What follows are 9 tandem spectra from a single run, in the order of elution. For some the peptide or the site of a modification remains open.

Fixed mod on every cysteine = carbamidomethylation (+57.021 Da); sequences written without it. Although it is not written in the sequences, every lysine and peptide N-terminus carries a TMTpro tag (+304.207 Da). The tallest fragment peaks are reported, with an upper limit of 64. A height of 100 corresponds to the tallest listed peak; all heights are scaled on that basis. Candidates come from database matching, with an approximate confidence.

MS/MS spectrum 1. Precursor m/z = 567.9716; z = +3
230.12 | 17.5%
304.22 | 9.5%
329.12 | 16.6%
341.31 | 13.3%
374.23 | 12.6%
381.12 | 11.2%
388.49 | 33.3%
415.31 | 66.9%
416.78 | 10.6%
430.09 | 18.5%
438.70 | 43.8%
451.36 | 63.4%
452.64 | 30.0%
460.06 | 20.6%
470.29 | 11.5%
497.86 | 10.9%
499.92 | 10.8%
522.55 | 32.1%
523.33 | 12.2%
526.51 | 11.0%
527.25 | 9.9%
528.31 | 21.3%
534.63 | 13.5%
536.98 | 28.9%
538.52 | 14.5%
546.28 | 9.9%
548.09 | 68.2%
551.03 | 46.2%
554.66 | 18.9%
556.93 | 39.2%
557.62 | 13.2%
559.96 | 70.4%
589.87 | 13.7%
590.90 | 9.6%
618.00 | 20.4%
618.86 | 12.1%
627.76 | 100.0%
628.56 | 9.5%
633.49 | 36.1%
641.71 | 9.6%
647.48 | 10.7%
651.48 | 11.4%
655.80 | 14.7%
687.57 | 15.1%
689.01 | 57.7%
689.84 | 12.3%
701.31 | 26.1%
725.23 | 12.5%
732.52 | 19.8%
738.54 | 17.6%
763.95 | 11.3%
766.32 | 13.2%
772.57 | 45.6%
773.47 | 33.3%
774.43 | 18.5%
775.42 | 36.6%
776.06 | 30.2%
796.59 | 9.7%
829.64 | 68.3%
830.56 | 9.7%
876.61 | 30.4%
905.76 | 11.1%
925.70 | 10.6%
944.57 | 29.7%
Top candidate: unassigned

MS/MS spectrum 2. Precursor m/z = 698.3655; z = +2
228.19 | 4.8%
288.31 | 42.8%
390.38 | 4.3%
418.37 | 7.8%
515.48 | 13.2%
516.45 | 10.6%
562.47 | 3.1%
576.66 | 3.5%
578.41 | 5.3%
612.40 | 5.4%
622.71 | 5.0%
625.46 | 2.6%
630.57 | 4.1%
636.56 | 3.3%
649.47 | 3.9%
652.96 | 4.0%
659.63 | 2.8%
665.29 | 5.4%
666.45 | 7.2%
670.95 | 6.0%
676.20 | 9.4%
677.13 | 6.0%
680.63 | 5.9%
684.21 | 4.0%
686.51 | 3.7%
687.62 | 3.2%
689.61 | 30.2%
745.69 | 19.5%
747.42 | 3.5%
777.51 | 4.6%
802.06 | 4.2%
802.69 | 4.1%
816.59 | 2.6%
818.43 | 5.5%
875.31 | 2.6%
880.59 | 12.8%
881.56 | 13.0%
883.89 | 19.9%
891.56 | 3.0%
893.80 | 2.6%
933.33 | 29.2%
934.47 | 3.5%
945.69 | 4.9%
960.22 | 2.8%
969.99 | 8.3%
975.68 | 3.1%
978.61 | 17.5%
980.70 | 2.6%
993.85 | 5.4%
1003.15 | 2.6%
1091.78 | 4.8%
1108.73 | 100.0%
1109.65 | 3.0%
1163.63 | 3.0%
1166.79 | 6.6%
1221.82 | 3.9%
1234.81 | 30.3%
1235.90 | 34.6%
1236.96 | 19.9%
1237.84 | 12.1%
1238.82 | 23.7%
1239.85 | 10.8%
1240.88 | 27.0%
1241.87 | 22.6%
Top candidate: LCAGASEDIR (85%)
Annotated peaks: y2 at 288.31, a1 at 390.38, b1 at 418.37, y4-NH3 at 515.48, b2 at 578.41, b3 at 649.47, parent-H2O++ at 689.61, y7 at 747.42, b5 at 777.51, y8 at 818.43, b7-H2O at 975.68, y9 at 978.61, b8 at 1108.73, b8 isotope at 1109.65, b9 at 1221.82

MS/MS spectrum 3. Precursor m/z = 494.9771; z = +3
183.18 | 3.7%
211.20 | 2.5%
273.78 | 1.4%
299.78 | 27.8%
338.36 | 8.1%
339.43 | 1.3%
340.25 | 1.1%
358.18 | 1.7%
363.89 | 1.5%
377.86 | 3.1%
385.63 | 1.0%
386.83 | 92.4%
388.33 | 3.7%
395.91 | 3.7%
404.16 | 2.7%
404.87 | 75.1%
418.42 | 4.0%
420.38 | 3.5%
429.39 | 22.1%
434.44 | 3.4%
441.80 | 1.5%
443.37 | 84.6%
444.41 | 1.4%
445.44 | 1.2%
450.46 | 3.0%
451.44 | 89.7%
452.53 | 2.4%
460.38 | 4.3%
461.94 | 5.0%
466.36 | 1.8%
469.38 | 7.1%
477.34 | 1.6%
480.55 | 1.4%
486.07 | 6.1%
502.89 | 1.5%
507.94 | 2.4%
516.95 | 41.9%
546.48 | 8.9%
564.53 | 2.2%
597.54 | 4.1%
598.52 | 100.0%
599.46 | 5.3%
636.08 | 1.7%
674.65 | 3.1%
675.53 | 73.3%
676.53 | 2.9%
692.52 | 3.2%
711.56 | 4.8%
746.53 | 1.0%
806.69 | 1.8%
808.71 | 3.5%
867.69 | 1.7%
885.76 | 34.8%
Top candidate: IQEPLFK (95%)
Annotated peaks: y2++ at 299.78, b3++ at 338.36, b4-H2O++ at 377.86, b4++ at 386.83, y4++ at 404.87, b1 at 418.42, b5++ at 443.37, y1 at 451.44, y1 isotope at 452.53, y5-H2O++ at 460.38, y5++ at 469.38, b6-H2O++ at 507.94, b6++ at 516.95, b2 at 546.48, y2 at 598.52, y2 isotope at 599.46, b3 at 675.53, b3 isotope at 676.53, y3 at 711.56, y4 at 808.71, b5 at 885.76

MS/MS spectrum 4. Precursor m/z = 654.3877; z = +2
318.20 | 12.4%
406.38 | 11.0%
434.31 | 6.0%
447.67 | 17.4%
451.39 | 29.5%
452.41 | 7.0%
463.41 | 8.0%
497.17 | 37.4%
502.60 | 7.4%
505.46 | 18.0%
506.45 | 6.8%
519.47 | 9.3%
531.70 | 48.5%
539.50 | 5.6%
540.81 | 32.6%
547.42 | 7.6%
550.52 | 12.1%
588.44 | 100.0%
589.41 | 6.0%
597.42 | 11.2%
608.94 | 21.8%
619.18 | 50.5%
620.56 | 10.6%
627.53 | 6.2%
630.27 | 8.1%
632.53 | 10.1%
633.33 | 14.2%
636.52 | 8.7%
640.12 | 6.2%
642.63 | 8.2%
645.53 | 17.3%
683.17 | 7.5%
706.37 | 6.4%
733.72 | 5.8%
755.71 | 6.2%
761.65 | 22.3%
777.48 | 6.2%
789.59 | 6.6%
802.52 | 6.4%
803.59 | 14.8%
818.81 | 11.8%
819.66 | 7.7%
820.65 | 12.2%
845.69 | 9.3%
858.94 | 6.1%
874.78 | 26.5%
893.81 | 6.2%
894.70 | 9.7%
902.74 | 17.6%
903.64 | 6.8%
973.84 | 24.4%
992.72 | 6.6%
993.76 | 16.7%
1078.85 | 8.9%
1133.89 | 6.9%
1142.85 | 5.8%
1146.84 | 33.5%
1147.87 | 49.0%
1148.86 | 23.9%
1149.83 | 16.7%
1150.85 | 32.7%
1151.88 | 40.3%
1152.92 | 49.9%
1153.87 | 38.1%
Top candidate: TLELLVCR (55%)
Annotated peaks: b1 at 406.38, y3 at 434.31, b2 at 519.47, y4 at 547.42, a3 at 620.56, parent-H2O++ at 645.53, a4 at 733.72, b4 at 761.65, y6 at 789.59, b5 at 874.78, y7 at 902.74, y7 isotope at 903.64, b6 at 973.84, b7 at 1133.89

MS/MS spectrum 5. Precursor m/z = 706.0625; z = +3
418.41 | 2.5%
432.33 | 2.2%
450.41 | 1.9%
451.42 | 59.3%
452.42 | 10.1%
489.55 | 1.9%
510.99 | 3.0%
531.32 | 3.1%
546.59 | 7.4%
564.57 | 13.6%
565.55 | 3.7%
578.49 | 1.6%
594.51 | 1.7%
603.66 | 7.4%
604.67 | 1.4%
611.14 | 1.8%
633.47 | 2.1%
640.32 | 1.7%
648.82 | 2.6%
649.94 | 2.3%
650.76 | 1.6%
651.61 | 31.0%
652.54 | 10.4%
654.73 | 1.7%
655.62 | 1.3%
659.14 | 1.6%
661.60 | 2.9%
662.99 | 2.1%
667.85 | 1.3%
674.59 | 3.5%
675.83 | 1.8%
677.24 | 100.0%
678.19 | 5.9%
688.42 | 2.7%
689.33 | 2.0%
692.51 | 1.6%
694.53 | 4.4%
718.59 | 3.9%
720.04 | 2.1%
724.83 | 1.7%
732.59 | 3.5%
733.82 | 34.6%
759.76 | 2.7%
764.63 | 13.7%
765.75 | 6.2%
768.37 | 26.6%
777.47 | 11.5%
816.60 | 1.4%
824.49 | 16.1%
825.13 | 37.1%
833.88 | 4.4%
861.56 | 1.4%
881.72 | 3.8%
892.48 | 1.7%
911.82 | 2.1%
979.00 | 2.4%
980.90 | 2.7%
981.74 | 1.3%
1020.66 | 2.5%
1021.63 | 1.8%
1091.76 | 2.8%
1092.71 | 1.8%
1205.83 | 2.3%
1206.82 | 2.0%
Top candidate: none found

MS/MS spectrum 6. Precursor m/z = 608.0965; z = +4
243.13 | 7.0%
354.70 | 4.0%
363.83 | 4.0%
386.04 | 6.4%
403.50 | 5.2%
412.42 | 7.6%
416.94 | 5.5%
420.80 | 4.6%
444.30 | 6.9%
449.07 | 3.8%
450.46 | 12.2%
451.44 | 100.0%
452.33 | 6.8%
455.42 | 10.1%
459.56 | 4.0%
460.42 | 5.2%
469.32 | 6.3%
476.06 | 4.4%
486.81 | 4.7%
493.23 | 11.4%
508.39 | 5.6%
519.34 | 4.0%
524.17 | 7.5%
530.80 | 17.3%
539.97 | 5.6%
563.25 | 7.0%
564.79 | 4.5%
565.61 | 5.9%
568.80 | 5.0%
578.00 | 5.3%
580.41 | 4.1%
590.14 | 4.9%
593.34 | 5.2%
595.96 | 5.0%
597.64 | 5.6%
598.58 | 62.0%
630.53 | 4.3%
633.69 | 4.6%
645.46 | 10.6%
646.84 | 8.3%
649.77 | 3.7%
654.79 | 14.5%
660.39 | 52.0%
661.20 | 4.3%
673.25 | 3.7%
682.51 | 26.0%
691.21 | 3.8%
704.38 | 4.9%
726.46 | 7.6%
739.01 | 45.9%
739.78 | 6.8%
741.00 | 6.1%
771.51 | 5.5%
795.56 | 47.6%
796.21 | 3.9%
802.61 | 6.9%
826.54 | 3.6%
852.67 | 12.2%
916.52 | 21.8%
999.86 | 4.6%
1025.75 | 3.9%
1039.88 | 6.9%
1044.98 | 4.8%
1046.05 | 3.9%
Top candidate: GTSREDQTLALLNQFK (98%)
Annotated peaks: y1 at 451.44, y1 isotope at 452.33, y2 at 598.58, b9++ at 646.84, b10++ at 682.51, y3 at 726.46, b11++ at 739.01, b12++ at 795.56, b13++ at 852.67, b14++ at 916.52

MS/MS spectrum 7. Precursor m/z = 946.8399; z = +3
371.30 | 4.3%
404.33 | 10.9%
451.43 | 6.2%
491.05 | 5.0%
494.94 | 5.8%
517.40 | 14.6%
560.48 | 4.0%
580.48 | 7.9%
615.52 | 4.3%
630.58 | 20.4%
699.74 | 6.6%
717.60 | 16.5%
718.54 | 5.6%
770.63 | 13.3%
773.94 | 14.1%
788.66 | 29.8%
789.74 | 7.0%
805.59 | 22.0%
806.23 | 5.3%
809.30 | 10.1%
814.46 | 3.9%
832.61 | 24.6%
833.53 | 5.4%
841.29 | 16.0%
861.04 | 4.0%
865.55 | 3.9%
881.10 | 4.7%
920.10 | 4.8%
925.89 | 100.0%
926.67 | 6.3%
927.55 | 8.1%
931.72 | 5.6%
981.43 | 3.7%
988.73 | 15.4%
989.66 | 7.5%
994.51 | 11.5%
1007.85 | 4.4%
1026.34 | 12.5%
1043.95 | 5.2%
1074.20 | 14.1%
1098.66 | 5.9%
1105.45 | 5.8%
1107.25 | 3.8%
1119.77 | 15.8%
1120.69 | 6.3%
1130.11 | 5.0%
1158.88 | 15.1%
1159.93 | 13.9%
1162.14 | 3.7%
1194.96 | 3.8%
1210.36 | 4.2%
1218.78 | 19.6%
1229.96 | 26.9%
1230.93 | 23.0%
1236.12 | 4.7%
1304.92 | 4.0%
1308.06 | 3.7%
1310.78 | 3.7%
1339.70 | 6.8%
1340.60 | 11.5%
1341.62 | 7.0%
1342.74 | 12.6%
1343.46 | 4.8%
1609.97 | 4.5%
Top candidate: none found

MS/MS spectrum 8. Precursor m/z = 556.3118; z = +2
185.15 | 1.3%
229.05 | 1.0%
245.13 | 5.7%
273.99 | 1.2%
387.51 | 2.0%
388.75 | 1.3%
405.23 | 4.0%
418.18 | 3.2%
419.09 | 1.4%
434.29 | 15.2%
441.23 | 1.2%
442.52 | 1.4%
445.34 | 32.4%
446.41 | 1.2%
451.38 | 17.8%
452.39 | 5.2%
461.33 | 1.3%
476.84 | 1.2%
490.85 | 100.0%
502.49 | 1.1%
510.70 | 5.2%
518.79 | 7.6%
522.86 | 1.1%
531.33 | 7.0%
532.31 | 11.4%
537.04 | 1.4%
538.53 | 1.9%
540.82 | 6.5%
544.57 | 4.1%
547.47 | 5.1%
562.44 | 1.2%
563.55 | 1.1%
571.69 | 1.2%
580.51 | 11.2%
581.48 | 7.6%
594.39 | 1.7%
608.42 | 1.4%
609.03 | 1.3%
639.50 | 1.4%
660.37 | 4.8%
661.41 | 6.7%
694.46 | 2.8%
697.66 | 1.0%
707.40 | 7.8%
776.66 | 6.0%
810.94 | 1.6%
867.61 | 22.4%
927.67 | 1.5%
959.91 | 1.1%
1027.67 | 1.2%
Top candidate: no peptide assigned

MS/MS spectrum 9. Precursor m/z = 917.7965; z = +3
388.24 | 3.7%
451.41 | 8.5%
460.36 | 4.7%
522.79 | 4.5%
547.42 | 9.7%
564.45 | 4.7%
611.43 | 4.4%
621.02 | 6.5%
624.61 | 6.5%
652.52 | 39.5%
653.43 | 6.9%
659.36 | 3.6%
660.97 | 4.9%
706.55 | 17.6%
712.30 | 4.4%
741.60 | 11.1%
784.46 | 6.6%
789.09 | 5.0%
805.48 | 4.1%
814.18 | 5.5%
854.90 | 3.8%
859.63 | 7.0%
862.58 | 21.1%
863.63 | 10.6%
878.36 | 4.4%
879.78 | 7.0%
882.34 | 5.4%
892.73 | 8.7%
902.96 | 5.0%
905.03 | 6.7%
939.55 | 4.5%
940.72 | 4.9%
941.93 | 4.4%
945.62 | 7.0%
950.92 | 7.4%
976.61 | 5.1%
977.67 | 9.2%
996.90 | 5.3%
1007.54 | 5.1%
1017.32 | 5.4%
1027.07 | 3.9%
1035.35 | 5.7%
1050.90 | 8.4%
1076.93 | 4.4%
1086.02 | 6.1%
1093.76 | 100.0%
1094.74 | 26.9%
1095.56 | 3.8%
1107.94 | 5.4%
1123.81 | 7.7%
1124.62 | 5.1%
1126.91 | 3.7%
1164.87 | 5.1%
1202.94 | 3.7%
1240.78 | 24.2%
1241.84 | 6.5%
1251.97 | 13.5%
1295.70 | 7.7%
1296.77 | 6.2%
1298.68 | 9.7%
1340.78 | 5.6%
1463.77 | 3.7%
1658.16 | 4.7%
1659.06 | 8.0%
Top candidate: no confident match

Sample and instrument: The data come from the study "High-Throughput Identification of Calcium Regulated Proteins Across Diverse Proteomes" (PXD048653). The sample comes from Homo sapiens. Proteome integral solubility alteration (PISA) thermal stability assays were used to find proteins whose thermostability changes with calcium, across human cell lysate, yeast lysate and mouse mitochondria. In these runs, HEK293T lysates treated with EGTA, calcium, magnesium or calcium plus magnesium were heated over a 42-62 °C gradient, and the soluble fractions were TMTpro-multiplexed and fractionated. Conditions of this sample: strain: HEK293T; material: cell lysate, soluble fraction after heating; treatment: thermal gradient 42-62 °C (PISA). Digestion of the proteins employed trypsin. Note that the data were acquired on Orbitrap Eclipse with CID fragmentation. Expect fragment mass errors of up to 0.5 m/z.